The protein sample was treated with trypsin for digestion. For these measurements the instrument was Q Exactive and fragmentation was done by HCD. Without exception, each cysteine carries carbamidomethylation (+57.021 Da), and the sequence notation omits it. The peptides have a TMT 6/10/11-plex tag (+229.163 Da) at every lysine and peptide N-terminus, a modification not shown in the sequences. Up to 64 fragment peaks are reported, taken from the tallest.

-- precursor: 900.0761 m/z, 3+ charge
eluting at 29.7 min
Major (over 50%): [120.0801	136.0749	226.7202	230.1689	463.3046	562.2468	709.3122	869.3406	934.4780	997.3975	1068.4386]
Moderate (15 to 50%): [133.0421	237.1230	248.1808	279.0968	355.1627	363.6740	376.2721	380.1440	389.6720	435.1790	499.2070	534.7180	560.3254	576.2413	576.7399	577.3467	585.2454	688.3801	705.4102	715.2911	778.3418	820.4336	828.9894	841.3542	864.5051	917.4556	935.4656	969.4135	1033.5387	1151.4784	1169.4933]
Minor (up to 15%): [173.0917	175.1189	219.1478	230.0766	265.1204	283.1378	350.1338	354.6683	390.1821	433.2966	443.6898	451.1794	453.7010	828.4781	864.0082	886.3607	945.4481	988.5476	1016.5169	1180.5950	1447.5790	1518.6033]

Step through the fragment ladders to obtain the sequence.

The precursor's neutral mass is 2697.206 Da, given m/z 900.0761 and charge 3+.

y ions read from the C-terminal end; the starting point is water plus a proton (19.018):
y1 376.2721: +357.2543 = K(+229.16)
y2 463.3046: +87.0325 = S
y3 577.3467: +114.0421 = N
y4 705.4102: +128.0635 = Q
y5 820.4336: +115.0234 = D
y6 934.4780: +114.0444 = N
y7 1033.5387: +99.0607 = V
y8 1180.5950: +147.0563 = F
The whole peptide (MH+) lies 1517.62 above the last y ion, matching an open gap

From the N-terminus, the b series, with one proton (1.007) as its origin:
b 562.2468: +561.2395 = an open gap
b 709.3122: +147.0654 = F
b 869.3406: +160.0284 = C(+57.02)
b 997.3975: +128.0569 = Q
b 1068.4386: +71.0411 = A
b 1169.4933: +101.0547 = T
b 1447.5790: +278.0857 = possibly D + Y, or M + M(+15.99)
b 1518.6033: +71.0243 = A

From these steps alone: [561.2395]FCQAT[278.0857]AFVNDQNSK.

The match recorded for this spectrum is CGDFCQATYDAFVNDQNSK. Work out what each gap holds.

561.2395 = (tmt)-C(cam)GD (calculated 561.242)
278.0857 = YD (calculated 278.090)
Peptide mass: 2697.220 Da (calculated).

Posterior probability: 99%
Annotated peaks: y_1 +K (376.2721) | y_2 +S (463.3046) | y_3 +N (577.3467) | y_4 +Q (705.4102) | y_5 +D (820.4336) | y_6 +N (934.4780) | y_7 +V (1033.5387) | y_8 +F (1180.5950) | b_3 +CGD (562.2468) | b_4 +F (709.3122) | b_5 +C (869.3406) | b_6 +Q (997.3975) | b_7 +A (1068.4386) | b_8 +T (1169.4933) | b_10 +YD (1447.5790) | b_11 +A (1518.6033) | y_3-NH3 (560.3254) | y_4-NH3 (688.3801) | y_6-NH3 (917.4556) | y_7-NH3 (1016.5169) | b_8-H2O (1151.4784) | a_5 (841.3542) | a_6 (969.4135) | internal AT (173.0917) | internal ND (230.0766) | internal TY-CO (237.1230) | internal TY (265.1204) | internal YD (279.0968) | internal YDA (350.1338) | internal TYD (380.1440) | internal ATYD (451.1794) | imm. F (120.0801) | imm. C(cam) (133.0421) | imm. Y (136.0749) | cleaved tag (230.1689) | y_6 iso1 (935.4656)